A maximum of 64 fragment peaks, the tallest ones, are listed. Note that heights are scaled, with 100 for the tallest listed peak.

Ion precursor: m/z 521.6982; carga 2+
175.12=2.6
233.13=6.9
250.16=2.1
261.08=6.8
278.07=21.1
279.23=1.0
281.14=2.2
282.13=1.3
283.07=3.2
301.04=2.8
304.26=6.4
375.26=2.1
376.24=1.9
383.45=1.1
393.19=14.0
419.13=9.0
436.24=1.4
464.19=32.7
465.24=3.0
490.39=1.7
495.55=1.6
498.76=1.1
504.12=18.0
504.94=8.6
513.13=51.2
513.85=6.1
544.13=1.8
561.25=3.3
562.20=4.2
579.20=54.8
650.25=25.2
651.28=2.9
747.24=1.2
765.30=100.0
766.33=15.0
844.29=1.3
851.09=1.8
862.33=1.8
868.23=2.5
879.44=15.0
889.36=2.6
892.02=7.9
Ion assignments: {"175.12": "y1 +R", "304.26": "y2 +E", "579.20": "y4 +DC(cam)", "650.25": "y5 +A", "765.30": "y6 +D", "879.44": "y7 +N", "278.07": "b2 +YN", "393.19": "b3 +D", "868.23": "b7", "281.14": "y4-18(2+)", "747.24": "y6-18", "261.08": "b2-17", "375.26": "b3-18", "250.16": "a2", "464.19": "y3 or b4", "513.13": "precursor-18(2+)", "651.28": "y5 M+1", "766.33": "y6 M+1"}
Peptide matches:
1. YNDADC(cam)ER (99%)
Modifications: carbamidomethylation on C6
Molecular formula: C40H59N13O18S
Bonds covered: 6 of 7
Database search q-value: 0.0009
Species: Nephila pilipes
Residues whose order the peaks leave open: D5-C6

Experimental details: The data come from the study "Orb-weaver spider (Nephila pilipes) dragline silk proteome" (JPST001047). Sample organism: Nephila pilipes. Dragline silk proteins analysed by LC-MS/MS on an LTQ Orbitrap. Sample details: material: dragline silk. Proteins were proteolysed with trypsin. What were the spectra measured on? LTQ Orbitrap. Low-resolution MS/MS; allow 0.5 m/z on fragment masses.